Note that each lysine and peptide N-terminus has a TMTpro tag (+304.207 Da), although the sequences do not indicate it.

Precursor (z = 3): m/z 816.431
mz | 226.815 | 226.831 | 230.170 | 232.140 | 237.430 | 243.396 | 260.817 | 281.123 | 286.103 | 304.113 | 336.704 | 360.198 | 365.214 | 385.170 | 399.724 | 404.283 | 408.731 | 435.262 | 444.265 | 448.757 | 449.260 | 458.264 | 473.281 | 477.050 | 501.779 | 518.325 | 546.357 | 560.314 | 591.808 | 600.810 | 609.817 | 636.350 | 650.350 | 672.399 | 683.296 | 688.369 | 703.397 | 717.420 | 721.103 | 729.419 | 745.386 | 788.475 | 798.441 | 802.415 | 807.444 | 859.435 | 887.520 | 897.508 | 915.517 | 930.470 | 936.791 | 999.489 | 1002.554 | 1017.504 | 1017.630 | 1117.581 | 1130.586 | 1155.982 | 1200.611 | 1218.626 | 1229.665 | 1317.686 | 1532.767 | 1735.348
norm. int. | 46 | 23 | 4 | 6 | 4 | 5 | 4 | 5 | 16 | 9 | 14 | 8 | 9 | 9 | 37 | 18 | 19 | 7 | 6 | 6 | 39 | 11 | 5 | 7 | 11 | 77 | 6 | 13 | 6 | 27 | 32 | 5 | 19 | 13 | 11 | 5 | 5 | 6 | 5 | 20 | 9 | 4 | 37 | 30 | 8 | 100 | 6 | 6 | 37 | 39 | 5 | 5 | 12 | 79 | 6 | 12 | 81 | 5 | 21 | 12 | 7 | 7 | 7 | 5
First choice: VNPGGSVSDTVISAGGGQSLQGR
Estimated confidence: confident, 99%
Modifications: only the fixed ones
Molecular formula: C95[13C]7H172N30[15N]2O37
Calculated mass: 2446.2737 Da
Share of listed intensity explained: 62%
Bonds covered: 19 of 22
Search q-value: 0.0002
Observed mass: 2446.271 Da
Order not fixed by the main ion series: P3-G4, S6-V7, G22-R23
Identified fragments: 232.140: y2, 286.103: internal SDT-H2O, 304.113: internal SDT, 360.198: y3, 404.283: b1, 473.281: y4, 518.325: b2, 560.314: y5, 672.399: b4, 688.369: y6, 729.419: b5, 745.386: y7, 798.441: b6-H2O, 802.415: y8, 859.435: y9, 887.520: a7, 897.508: b7-H2O, 915.517: b7, 930.470: y10, 999.489: y11-H2O, 1002.554: b8, 1017.504: y11, 1117.581: b9, 1130.586: y12, 1200.611: b10-H2O, 1218.626: b10, 1229.665: y13, 1317.686: b11, 1532.767: y16

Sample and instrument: Protease: trypsin. The data come from Orbitrap Fusion Lumos.